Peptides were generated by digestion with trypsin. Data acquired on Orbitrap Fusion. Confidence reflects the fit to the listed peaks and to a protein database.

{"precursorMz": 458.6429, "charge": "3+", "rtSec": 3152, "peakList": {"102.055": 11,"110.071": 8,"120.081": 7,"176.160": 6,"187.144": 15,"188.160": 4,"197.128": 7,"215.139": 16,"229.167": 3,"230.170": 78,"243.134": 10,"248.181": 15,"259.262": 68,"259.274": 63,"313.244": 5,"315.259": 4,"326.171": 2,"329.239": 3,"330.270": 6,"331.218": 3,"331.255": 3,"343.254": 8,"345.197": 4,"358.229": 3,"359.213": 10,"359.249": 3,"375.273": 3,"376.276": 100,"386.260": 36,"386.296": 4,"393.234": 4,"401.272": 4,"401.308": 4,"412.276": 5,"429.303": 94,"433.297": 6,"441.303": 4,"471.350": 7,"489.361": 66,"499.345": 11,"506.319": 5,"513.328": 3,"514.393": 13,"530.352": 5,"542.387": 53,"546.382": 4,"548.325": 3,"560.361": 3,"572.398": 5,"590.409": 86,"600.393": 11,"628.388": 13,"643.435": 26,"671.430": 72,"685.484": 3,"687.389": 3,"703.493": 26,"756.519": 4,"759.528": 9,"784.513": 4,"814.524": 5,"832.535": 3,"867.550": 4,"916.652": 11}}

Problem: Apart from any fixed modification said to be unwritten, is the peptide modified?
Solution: Yes, namely a TMT 6/10/11-plex tag on K2 and a TMT 6/10/11-plex tag on K8.

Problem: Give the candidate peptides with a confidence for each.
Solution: AK(+229.16)LEITLK(+229.16)
Confidence: 99%

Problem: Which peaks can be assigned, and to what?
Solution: E immonium at 102.055, internal IT-CO at 187.144, internal IT-H2O at 197.128, internal IT at 215.139, tag ion at 230.170, internal LE at 243.134, y(1)-NH3 at 359.249, y(1) at 376.276, a(2) at 401.308, b(2)-NH3 at 412.276, b(2) at 429.303, y(2)-H2O at 471.350, y(2) at 489.361, a(3) at 514.393, b(3) at 542.387, y(3)-H2O at 572.398, y(3) at 590.409, internal K(+229.16)LE at 600.393, y(7)-NH3²⁺ at 643.435, b(4) at 671.430, y(4)-H2O at 685.484, y(4) at 703.493, a(5) at 756.519, b(5) at 784.513, y(5)-H2O at 814.524, y(5) at 832.535, b(6)-H2O at 867.550